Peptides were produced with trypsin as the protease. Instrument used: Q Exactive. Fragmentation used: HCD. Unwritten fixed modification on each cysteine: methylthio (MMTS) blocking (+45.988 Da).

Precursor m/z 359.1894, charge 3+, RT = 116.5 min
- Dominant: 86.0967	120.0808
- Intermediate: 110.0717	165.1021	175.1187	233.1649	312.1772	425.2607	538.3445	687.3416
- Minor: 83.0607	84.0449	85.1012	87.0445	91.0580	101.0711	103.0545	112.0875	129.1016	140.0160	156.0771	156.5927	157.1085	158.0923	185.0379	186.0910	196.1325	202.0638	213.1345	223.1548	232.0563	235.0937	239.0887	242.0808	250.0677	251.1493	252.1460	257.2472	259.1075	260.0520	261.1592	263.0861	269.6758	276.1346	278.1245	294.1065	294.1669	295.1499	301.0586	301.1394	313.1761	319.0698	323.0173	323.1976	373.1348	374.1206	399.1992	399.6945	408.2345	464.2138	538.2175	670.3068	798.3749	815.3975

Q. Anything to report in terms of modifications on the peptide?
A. No modification to report.

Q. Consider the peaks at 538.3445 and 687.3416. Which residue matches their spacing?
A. Measured gap 148.9971 versus residue mass 148.9969: a match to cysteine (C) with methylthio (MMTS) blocking.

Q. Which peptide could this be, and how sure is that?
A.
#1 LFQCLLHR: 99%

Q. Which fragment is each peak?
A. 84.0449 Q-NH3 immonium, 86.0967 L/I immonium, 101.0711 Q immonium, 110.0717 H immonium, 112.0875 R-NH3 immonium, 120.0808 F immonium, 156.5927 y2 2+, 157.1085 y1-H2O, 158.0923 y1-NH3, 175.1187 y1, 213.1345 y3 2+, 223.1548 int LH-CO, 233.1649 a2, 235.0937 int CL-CO, 251.1493 int LH, 261.1592 b2, 263.0861 int CL, 269.6758 y4 2+, 276.1346 int FQ, 294.1669 y2-H2O, 295.1499 y2-NH3, 312.1772 y2, 399.6945 y6-NH3 2+, 408.2345 y3-NH3, 425.2607 y3, 538.2175 b4, 538.3445 y4, 687.3416 y5, 798.3749 y6-NH3, 815.3975 y6

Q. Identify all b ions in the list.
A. b2 and b4.

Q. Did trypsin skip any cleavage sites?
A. It has none.

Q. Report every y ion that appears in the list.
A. y1, y2, y3, y4, y5 and y6.